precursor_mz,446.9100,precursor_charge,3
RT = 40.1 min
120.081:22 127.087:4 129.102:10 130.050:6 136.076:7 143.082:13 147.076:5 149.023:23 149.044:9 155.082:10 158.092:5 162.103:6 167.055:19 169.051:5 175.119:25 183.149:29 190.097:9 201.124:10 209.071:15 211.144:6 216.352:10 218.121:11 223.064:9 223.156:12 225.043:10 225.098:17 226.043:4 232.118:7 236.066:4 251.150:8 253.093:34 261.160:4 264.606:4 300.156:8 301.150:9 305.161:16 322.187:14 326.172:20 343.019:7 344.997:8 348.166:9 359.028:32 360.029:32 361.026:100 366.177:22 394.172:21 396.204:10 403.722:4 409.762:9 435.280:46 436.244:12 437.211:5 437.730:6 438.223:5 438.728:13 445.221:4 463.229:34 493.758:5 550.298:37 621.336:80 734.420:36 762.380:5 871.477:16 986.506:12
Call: AAPIDHIADIFR - 0.60; else AAPIDHLADLFR - 0.20; else AAPIDHLADIFR - 0.20
The sequence fits with Ile and with Leu.
Observed mass: 1337.708 Da
Labelled peaks under the best match: 621.336 y5 | 550.298 y4 | 734.420 y6 | 463.229 internal-PIDH | 175.119 y1 | 366.177 internal-IDH | 120.081 imm. F | 326.172 internal-PID | 305.161 y2-NH3 | 871.477 y7 | 322.187 y2 | 143.082 b2 | 986.506 y8 | 436.244 y7++ | 300.156 internal-IAD | 493.758 y8++ | 437.211 internal-DHIA | 158.092 y1-NH3

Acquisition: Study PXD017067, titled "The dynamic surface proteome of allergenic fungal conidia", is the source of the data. Conditions of this sample: organism: Alternaria alternata; material: resting conidia. The digestion used trypsin. The instrument used was Q Exactive.